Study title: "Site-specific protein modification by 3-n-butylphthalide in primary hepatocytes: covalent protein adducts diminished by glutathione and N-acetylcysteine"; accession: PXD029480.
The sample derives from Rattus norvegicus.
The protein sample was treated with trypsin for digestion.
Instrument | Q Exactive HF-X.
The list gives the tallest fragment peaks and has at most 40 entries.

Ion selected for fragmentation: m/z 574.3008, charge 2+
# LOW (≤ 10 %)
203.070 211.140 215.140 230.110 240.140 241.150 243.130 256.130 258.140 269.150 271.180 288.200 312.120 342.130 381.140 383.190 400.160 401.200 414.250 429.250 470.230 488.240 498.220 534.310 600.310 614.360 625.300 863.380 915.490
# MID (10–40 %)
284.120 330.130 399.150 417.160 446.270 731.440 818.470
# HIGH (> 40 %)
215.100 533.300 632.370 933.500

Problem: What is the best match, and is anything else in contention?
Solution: DVDSVVSGTLR
Reliability: 99%

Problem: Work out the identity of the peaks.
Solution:
ion	m/z
y6	632.37
y9	933.50
y5	533.30
b2	215.10
y8	818.47
b4-H2O	399.15
y7	731.44
y4	446.27
b3	330.13
b4	417.16
b5-H2O	498.22
internal TL	215.14
y9-H2O	915.49
y2-NH3	271.18
y2	288.20
b3-H2O	312.12
y6-H2O	614.36
y4-NH3	429.25
internal VDSV	401.20

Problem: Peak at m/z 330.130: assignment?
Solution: m/z 330.130 is identified as b3, representing the first 3 residues (DVD), charge 1+.